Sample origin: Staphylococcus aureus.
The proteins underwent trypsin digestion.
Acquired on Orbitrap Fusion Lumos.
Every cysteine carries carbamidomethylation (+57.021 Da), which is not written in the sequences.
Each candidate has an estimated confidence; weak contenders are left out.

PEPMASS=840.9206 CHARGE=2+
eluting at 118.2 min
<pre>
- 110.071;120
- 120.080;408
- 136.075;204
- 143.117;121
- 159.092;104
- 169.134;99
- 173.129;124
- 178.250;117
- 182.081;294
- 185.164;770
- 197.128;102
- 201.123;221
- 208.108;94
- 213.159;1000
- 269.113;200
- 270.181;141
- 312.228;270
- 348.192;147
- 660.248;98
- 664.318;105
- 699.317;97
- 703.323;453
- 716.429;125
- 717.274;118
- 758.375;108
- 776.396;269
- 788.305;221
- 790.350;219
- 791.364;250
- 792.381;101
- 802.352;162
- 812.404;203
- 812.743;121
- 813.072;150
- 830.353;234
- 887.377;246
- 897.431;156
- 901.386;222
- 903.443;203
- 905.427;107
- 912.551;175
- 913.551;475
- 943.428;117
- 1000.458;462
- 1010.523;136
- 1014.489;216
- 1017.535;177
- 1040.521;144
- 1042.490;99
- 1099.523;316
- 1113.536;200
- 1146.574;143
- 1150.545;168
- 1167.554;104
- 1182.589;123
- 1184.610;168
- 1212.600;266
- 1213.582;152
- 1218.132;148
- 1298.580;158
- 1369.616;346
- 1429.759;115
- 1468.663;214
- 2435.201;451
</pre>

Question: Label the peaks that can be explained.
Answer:
mz,ion
182.081,y1 +Y
269.113,y2 +S
776.396,y7
1167.554,y10 +DEF
1298.580,y11 +M
1369.616,y12 +A
1468.663,y13 +V
213.159,b2 +VL
312.228,b3 +V
758.375,b7
905.427,b8 +F
1042.490,b9 +H
1099.523,b10 +G
1212.600,b11 +I
185.164,a2
1184.610,a11
110.071,immonium H
120.080,immonium F
136.075,immonium Y

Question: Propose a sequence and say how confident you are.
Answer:
* VLVAMDEFHGIISSY	0.99

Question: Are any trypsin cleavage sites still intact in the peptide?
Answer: No site was missed.

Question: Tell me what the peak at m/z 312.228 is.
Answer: The peak at m/z 312.228 is the ion b3, which here means the first 3 residues (VLV), charge 1+.

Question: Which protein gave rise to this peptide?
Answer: Glycerate kinase (BN1321_170076, A0A0U1MHE2), residues 3 to 17 (other genes whose proteins hold it: 6).